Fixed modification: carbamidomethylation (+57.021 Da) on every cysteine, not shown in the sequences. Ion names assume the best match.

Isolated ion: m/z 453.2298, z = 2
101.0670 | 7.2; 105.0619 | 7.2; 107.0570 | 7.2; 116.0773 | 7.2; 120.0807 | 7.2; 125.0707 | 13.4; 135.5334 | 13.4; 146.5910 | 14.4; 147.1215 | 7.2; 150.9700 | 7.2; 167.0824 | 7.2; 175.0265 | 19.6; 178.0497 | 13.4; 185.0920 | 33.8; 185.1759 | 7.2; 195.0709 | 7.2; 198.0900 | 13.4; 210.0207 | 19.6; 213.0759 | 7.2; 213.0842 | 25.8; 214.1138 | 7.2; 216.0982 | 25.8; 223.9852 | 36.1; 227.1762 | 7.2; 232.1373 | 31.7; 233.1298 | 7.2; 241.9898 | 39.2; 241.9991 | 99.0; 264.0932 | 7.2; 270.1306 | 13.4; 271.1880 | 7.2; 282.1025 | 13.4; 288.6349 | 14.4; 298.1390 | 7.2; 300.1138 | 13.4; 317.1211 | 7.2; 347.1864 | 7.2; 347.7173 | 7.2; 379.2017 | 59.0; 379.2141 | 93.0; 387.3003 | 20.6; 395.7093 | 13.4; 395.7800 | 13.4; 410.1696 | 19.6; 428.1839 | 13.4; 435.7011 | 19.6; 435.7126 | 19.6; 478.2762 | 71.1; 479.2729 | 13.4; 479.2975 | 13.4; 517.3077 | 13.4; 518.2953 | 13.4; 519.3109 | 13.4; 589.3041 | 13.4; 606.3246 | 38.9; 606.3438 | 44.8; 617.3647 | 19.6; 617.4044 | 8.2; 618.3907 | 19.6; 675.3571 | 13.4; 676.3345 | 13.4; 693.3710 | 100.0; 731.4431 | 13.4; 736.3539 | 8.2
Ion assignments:
232.1373 y2 +GR
379.2141 y3 +F
478.2762 y4 +V
606.3438 y5 +Q
693.3710 y6 +S
347.1864 y6++
395.7093 y7++ +P
213.0842 b2 +DP
300.1138 b3 +S
428.1839 b4 +Q
589.3041 y5-NH3
675.3571 y6-H2O
676.3345 y6-NH3
195.0709 b2-H2O
282.1025 b3-H2O
410.1696 b4-H2O
185.0920 a2
198.0900 internal-SQ-H2O
216.0982 internal-SQ
120.0807 F immonium
479.2729 y4 isotope
Leading candidate: DPSQVFGR, 99%
Theoretical neutral mass: 904.4403 Da; Matched intensity: 45%; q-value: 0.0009

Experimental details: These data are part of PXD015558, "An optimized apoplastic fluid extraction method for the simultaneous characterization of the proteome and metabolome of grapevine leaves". The sample material stems from Vitis vinifera. Conditions of this sample: material: leaf apoplastic fluid; extract: apoplastic proteins, methanol/ammonium acetate precipitated, in-gel trypsin digest. Enzyme used for proteolysis: trypsin. Measurements were performed with TripleTOF 6600 as the instrument.